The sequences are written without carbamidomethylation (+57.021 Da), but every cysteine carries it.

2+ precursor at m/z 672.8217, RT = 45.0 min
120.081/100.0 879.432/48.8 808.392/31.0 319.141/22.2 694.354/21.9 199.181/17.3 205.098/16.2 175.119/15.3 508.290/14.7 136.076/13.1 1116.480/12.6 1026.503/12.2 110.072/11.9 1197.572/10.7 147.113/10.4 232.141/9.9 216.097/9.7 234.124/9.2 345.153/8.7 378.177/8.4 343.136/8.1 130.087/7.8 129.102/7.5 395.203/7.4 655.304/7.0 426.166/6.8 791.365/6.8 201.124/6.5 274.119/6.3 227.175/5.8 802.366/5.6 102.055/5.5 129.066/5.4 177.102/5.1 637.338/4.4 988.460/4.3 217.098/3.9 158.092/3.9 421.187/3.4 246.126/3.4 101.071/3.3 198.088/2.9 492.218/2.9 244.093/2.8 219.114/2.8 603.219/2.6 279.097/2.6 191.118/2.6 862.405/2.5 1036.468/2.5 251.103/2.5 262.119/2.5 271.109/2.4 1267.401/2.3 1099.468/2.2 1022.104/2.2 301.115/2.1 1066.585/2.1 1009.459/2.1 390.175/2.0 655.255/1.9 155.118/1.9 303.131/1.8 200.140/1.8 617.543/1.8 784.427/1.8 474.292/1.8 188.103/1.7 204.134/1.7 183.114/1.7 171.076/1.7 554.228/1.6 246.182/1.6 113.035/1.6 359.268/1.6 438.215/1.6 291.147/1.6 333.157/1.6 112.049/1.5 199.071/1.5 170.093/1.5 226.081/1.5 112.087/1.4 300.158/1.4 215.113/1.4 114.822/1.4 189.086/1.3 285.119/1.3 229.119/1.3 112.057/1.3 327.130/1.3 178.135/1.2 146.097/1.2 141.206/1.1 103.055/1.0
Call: FGNFANGELYGR (very high)
Mods: none; Elemental formula: C61H85N17O18; Calculated mass: 1343.6258 Da; Precursor error: +2.2 ppm; Explained intensity: 62%; Backbone bonds with an ion: 11 of 11; Source protein: Phosphatidylglycerol--prolipoprotein diacylglyceryl transferase (lgt, S6A7T4); Residues: 163-174; Observed mass: 1343.629 Da; Order not shown by the fragments: none
Peak labels:
- 175.119: y1
- 232.141: y2
- 395.203: y3
- 508.290: y4
- 637.338: y5
- 694.354: y6
- 808.392: y7
- 879.432: y8
- 1026.503: y9
- 1197.572: y11
- 205.098: b2
- 319.141: b3
- 158.092: y1-NH3
- 215.113: y2-NH3
- 378.177: y3-NH3
- 791.365: y7-NH3
- 862.405: y8-NH3
- 177.102: a2
- 291.147: a3
- 191.118: internal FA-CO
- 219.114: internal FA
- 234.124: internal NF-CO
- 262.119: internal NF
- 300.158: internal GEL
- 301.115: internal NGE
- 333.157: internal NFA
- 390.175: internal GNFA
- 102.055: imm(E)
- 112.087: imm(R-NH3)
- 120.081: imm(F)
- 136.076: imm(Y)

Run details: The sample: organism: Treponema pedis; material: cell pellet. The proteins had been digested by trypsin. These spectra were measured on Q Exactive.